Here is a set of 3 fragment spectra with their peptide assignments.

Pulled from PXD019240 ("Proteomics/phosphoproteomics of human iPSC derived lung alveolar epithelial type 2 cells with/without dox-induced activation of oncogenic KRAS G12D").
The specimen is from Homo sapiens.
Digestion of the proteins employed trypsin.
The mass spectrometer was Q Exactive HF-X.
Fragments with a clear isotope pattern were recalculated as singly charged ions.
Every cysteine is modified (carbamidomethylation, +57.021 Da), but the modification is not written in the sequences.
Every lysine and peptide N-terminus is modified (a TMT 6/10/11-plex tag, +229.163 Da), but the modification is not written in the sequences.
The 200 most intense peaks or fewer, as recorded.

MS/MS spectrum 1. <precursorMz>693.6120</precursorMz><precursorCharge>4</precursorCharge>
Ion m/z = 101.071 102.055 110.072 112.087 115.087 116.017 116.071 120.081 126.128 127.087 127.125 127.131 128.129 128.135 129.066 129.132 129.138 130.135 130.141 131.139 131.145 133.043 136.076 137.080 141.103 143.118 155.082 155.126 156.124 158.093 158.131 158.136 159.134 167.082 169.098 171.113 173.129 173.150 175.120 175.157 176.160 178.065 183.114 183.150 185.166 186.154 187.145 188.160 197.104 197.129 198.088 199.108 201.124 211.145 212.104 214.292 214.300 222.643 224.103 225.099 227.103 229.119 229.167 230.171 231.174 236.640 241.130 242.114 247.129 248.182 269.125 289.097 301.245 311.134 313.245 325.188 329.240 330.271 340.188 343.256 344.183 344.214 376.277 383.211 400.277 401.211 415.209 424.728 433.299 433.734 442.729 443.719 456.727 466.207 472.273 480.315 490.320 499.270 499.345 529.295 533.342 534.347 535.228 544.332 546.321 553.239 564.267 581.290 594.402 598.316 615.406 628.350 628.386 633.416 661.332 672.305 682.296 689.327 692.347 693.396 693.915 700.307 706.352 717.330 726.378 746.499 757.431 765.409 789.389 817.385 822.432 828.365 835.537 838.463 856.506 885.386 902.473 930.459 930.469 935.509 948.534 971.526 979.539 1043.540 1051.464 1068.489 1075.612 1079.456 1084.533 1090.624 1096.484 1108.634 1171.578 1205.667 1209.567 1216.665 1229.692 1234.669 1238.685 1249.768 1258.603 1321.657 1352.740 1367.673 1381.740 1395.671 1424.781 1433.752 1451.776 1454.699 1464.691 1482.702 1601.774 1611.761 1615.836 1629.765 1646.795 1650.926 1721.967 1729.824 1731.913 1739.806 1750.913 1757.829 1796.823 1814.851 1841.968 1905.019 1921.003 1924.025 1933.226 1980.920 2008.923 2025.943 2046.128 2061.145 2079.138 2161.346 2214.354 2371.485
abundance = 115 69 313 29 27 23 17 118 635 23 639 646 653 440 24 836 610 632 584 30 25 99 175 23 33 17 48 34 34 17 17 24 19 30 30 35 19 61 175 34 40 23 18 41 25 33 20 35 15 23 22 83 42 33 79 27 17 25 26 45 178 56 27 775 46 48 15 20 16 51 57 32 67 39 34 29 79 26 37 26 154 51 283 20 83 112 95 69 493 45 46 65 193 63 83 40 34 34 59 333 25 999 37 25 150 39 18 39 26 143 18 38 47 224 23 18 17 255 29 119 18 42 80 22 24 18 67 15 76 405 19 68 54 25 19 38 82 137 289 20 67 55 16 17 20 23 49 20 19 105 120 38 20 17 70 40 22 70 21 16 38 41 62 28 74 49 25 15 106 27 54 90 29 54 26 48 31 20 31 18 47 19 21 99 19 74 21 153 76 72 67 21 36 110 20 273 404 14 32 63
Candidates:
1. NQGCQLPGSSHSFQGPNLVTGK	99%
Calculated mass: 2770.4226 Da
Precursor mass error: -1.4 ppm
Protein: RNA polymerase II-associated protein 1 (RPAP1, Q9BWH6)
Position in protein: 192-213
Residues the ladder does not order: P7-S9, P16-N17
Interpreted peaks: imm(Q) at 101.071; imm(H) at 110.072; imm(F) at 120.081; tag reporter at 126.128; int. PG-CO at 127.087; tag reporter at 127.125; tag reporter at 127.131; tag reporter at 128.129; tag reporter at 128.135; tag reporter at 129.132; tag reporter at 129.138; tag reporter at 130.135; tag reporter at 130.141; tag reporter at 131.139; tag reporter at 131.145; imm(C(cam)) at 133.043; int. PG at 155.082; int. VT-CO at 173.129; int. VT-H2O at 183.114; int. LP-CO at 183.150; int. SH-CO at 197.104; int. VT at 201.124; int. LP at 211.145; int. PN at 212.104; int. PGS-H2O at 224.103; int. SH at 225.099; cleaved tag at 230.171; cleaved tag 13C at 231.174; int. PGS at 242.114; int. GPN at 269.125; int. CQ at 289.097; int. PNL at 325.188; b1+ at 344.214; y1+ at 376.277; y2+ at 433.299; int. PGSSH at 466.207; b2+ at 472.273; b3+ at 529.295; y3+ at 534.347; int. PGSSHS at 553.239; y4-H2O+ at 615.406; y4+ at 633.416; a4+ at 661.332; b4-NH3+ at 672.305; b4+ at 689.327; y5+ at 746.499; a5+ at 789.389; b5+ at 817.385; a6+ at 902.473; b6+ at 930.469; b9+ at 1171.578; b10+ at 1258.603; a11+ at 1367.673; b11+ at 1395.671; a12+ at 1454.699; b12-H2O+ at 1464.691; b12+ at 1482.702; a13+ at 1601.774; b13-H2O+ at 1611.761; b13+ at 1629.765; a14+ at 1729.824; b14-H2O+ at 1739.806; b14+ at 1757.829; b15+ at 1814.851; y16+ at 1841.968; b17-NH3+ at 2008.923; b17+ at 2025.943

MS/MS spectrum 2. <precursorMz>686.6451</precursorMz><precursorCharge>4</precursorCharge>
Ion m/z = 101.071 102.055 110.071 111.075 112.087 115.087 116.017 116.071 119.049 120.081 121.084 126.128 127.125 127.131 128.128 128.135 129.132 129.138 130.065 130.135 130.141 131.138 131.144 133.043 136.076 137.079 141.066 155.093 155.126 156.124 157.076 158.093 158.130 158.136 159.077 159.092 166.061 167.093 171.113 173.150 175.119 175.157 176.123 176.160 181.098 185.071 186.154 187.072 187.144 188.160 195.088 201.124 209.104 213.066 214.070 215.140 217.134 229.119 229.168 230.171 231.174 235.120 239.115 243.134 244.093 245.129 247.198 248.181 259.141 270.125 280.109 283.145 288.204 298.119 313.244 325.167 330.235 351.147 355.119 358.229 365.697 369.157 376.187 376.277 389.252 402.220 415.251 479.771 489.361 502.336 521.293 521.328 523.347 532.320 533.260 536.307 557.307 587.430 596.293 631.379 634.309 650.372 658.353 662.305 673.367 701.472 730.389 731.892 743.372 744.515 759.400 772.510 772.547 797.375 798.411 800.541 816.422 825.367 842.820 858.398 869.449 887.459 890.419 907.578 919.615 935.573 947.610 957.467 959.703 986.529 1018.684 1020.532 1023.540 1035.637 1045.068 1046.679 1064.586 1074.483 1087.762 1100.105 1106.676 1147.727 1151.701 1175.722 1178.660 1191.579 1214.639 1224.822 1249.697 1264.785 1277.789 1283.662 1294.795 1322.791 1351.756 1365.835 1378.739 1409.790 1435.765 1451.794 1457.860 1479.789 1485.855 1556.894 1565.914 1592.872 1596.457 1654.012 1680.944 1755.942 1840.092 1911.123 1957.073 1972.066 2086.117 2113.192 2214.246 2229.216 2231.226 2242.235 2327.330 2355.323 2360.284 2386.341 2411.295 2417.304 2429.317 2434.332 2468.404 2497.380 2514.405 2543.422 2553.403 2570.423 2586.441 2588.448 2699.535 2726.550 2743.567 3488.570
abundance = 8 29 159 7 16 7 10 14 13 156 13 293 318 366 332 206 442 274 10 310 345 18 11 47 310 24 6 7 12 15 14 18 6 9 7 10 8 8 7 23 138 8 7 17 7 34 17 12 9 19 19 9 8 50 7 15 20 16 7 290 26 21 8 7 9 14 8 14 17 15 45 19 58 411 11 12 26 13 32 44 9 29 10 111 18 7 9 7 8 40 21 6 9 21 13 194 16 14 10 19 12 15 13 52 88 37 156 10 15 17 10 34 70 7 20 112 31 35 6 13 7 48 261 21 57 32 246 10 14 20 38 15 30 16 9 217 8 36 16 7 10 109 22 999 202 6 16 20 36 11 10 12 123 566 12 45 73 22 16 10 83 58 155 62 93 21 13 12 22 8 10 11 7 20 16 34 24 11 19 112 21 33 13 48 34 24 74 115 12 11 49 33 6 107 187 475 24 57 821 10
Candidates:
1. QGKYQDAETLYKEILTR	99%
Calculated mass: 2742.5525 Da
Precursor mass error: -0.4 ppm
Protein: Kinesin light chain 2 (KLC2, Q9H0B6)
Position in protein: 379-395
Residues the ladder does not order: none
Interpreted peaks: imm(Q) at 101.071; imm(E) at 102.055; imm(R-NH3) at 112.087; tag reporter at 126.128; tag reporter at 127.125; tag reporter at 127.131; tag reporter at 128.128; tag reporter at 128.135; tag reporter at 129.132; tag reporter at 129.138; tag reporter at 130.135; tag reporter at 130.141; tag reporter at 131.138; tag reporter at 131.144; imm(Y) at 136.076; imm(Y) 13C at 137.079; y1-NH3+ at 158.093; y1+ at 175.119; y1+ 13C at 176.123; cleaved tag at 230.171; cleaved tag 13C at 231.174; y2-NH3+ at 259.141; a1+ at 330.235; b1+ at 358.229; y3+ at 389.252; b2+ at 415.251; y4+ at 502.336; b5++ at 532.320; y5+ at 631.379; a3+ at 744.515; b3+ at 772.510; a4+ at 907.578; b4+ at 935.573; y14++ at 986.529; y7+ at 1151.701; b6+ at 1178.660; b7+ at 1249.697; y8+ at 1264.785; y9+ at 1365.835; b8+ at 1378.739; a9+ at 1451.794; b9+ at 1479.789; y11+ at 1565.914; b10+ at 1592.872; y12+ at 1680.944; b11+ at 1755.942; y14+ at 1972.066; b12+ at 2113.192; a13+ at 2214.246; b13+ at 2242.235; a14+ at 2327.330; b14+ at 2355.323; y16+ at 2386.341; b15+ at 2468.404; prec+ at 2743.567

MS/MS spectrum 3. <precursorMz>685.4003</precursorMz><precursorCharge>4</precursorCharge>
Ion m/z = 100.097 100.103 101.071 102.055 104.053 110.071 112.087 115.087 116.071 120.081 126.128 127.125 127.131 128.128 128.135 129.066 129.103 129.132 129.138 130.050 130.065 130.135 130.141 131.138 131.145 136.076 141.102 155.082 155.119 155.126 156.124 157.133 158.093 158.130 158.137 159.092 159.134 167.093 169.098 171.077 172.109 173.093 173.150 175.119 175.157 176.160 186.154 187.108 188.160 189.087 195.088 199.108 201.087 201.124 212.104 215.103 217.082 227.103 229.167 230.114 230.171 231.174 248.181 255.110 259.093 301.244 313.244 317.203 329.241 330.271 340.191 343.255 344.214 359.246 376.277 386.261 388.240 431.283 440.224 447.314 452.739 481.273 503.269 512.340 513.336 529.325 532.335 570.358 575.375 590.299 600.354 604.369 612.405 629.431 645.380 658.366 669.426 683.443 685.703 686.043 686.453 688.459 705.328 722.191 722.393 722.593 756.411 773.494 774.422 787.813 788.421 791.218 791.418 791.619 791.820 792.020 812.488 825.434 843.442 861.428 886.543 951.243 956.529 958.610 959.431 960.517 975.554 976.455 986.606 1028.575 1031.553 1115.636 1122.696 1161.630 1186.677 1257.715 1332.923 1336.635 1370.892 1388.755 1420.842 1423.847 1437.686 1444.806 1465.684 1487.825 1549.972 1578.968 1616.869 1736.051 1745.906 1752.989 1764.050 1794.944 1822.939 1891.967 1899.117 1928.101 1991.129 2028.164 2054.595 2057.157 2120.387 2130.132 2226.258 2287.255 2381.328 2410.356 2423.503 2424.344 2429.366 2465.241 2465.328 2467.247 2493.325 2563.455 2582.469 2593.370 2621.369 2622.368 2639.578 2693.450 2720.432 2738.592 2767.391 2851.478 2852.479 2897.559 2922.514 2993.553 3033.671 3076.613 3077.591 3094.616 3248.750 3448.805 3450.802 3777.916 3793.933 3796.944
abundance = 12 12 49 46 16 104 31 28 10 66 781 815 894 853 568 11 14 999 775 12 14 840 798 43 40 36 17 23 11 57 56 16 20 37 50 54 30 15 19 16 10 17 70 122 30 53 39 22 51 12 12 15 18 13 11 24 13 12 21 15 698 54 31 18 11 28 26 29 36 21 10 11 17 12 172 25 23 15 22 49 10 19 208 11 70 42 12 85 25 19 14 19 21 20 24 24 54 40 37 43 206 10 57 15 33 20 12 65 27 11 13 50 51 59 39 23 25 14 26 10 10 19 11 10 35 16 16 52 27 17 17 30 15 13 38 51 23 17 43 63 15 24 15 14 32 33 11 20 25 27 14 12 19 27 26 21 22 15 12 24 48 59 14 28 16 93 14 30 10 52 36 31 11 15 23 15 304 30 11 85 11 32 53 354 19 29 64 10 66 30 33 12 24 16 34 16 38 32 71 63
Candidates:
1. VGNKEAYKWYELGHK	90%
Calculated mass: 2737.5727 Da
Precursor mass error: -0.2 ppm
Protein: Aspartyl/asparaginyl beta-hydroxylase (ASPH, Q12797)
Position in protein: 538-552
Residues the ladder does not order: N3-E5, Y7-K8
Interpreted peaks: imm(E) at 102.055; imm(H) at 110.071; tag reporter at 126.128; tag reporter at 127.125; tag reporter at 127.131; tag reporter at 128.128; tag reporter at 128.135; tag reporter at 129.132; tag reporter at 129.138; tag reporter at 130.135; tag reporter at 130.141; tag reporter at 131.138; tag reporter at 131.145; imm(Y) at 136.076; imm(W) at 159.092; cleaved tag at 230.171; cleaved tag 13C at 231.174; a1+ at 301.244; b1+ at 329.241; y1-NH3+ at 359.246; y1+ at 376.277; b2+ at 386.261; y2+ at 513.336; b6++ at 529.325; y3+ at 570.358; y4+ at 683.443; y5+ at 812.488; a5+ at 958.610; y6+ at 975.554; b5+ at 986.606; b11++ at 1028.575; y7+ at 1161.630; a9+ at 1736.051; y10+ at 1752.989; b9+ at 1764.050; b13+ at 2226.258; y14+ at 2410.356; prec+ at 2738.592